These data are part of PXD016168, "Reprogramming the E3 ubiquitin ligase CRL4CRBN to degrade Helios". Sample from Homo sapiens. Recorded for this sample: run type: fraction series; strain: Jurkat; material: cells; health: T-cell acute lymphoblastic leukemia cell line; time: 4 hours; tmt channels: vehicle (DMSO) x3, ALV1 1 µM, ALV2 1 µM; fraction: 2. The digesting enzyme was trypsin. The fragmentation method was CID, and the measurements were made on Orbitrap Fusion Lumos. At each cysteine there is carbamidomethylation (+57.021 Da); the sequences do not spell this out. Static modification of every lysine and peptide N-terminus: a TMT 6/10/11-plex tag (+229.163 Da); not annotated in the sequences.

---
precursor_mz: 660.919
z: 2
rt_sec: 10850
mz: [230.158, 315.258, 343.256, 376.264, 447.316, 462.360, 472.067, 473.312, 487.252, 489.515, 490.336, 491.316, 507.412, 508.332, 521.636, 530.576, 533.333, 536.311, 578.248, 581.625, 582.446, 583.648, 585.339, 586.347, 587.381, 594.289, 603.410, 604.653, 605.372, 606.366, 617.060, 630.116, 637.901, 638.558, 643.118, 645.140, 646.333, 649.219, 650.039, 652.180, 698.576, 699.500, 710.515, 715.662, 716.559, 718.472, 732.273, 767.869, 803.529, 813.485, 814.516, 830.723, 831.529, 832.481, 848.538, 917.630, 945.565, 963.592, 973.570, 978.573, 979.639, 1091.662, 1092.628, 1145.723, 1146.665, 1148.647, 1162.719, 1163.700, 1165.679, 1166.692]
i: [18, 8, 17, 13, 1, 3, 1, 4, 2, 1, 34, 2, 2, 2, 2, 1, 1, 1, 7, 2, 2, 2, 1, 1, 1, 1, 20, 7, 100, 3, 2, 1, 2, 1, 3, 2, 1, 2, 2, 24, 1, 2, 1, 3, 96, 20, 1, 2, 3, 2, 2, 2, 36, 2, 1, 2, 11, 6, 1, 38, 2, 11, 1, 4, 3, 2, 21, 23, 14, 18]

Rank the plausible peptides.
LFDLLNK
Confidence: strong

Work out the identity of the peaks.
315.258: a1 | 343.256: b1 | 376.264: y1 | 473.312: y2-NH3 | 490.336: b2 | 603.410: y3 | 605.372: b3 | 606.366: b3 isotope | 803.529: a5 | 813.485: b5-H2O | 814.516: y5-NH3 | 831.529: b5 | 945.565: b6 | 978.573: y6

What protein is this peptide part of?
Kinesin-like protein KIF2C (KIF2C, Q99661), residues 409 to 415.

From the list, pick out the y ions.
y1, y3 and y6.